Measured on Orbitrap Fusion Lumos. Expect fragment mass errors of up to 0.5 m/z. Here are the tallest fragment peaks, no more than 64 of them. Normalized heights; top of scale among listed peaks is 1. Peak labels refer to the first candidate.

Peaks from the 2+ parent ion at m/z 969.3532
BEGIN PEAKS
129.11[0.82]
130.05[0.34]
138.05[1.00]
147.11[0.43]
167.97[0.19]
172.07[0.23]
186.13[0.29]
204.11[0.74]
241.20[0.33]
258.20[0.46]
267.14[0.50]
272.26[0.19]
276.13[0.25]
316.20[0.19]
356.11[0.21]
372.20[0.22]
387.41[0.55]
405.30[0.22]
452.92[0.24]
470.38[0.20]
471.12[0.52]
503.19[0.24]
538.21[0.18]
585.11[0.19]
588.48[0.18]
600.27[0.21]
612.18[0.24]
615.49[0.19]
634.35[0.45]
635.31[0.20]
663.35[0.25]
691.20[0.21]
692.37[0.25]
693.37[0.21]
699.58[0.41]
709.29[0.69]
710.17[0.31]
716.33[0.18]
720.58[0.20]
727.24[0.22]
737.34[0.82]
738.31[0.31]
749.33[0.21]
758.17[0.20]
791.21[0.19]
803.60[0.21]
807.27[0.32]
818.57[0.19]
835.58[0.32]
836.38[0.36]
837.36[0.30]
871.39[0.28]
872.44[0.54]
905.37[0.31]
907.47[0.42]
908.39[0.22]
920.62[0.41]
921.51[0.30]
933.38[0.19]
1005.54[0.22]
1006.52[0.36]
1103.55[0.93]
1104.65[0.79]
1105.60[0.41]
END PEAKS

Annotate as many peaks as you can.
y1 +K 147.11, y2 +E 276.13, y3 +E 405.30, y5 +ND 634.35, y6 +D 749.33, y7 +S 836.38, y8 +A 907.47, y9 +V 1006.52, y10 +P 1103.55, b2 +GN 172.07, y1-H2O 129.11, b3-H3PO4 241.20, b4-H3PO4 356.11, b5-H3PO4 471.12, b6-H3PO4 600.27, b7-H3PO4 737.34, b9-H3PO4 933.38, a7 807.27, parent-H3PO4(2+) 920.62, y5+i 635.31, b7-H3PO4+i 738.31, y8+i 908.39, y10+i 1104.65

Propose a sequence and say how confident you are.
GNS[Phospho]DDEHPVASDNDEEK
Confidence: firm